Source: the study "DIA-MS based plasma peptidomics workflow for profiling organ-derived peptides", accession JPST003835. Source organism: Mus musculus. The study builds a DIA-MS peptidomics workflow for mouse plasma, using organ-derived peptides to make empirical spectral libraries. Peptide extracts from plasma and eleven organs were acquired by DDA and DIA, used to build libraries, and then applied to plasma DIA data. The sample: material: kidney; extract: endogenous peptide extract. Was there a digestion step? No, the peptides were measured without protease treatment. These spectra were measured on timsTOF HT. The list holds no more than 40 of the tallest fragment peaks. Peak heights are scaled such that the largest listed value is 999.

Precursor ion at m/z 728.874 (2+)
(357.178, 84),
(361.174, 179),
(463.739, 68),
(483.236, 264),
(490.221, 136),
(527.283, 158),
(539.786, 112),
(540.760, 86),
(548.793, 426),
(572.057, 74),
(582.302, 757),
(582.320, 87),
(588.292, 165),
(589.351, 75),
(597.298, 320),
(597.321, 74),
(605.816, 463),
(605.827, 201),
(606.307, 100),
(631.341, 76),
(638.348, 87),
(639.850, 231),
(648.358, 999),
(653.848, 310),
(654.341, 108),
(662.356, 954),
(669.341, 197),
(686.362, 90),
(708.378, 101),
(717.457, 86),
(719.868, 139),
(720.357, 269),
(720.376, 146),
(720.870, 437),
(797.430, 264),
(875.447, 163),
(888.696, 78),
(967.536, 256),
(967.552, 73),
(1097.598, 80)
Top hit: RYYVSKGLENID
Probability correct: 99%
Calculated monoisotopic mass: 1455.7358 Da
Share of listed intensity explained: 59%
Bonds covered: 8 of 11
Source protein: NADH dehydrogenase [ubiquinone] 1 alpha subcomplex subunit 1 (Ndufa1, O35683)
Residues: 59-70
Observed mass: 1455.733 Da
Marked peaks:
(357.178, 84) <LEN internal>,
(361.174, 179) <y3>,
(463.739, 68) <?>,
(483.236, 264) <b3>,
(490.221, 136) <?>,
(527.283, 158) <?>,
(539.786, 112) <b9-H2O 2+>,
(540.760, 86) <?>,
(548.793, 426) <b9 2+>,
(572.057, 74) <?>,
(582.302, 757) <b4>,
(582.320, 87) <?>,
(588.292, 165) <?>,
(589.351, 75) <?>,
(597.298, 320) <b10-NH3 2+>,
(597.321, 74) <?>,
(605.816, 463) <b10 2+>,
(605.827, 201) <?>,
(606.307, 100) <?>,
(631.341, 76) <?>,
(638.348, 87) <?>,
(639.850, 231) <?>,
(648.358, 999) <?>,
(653.848, 310) <b11-NH3 2+>,
(654.341, 108) <?>,
(662.356, 954) <b11 2+>,
(669.341, 197) <b5>,
(686.362, 90) <?>,
(708.378, 101) <?>,
(717.457, 86) <?>,
(719.868, 139) <precursor-H2O 2+>,
(720.357, 269) <precursor-NH3 2+>,
(720.376, 146) <precursor-H2O 2+ isotope>,
(720.870, 437) <?>,
(797.430, 264) <b6>,
(875.447, 163) <y8>,
(888.696, 78) <?>,
(967.536, 256) <b8>,
(967.552, 73) <?>,
(1097.598, 80) <?>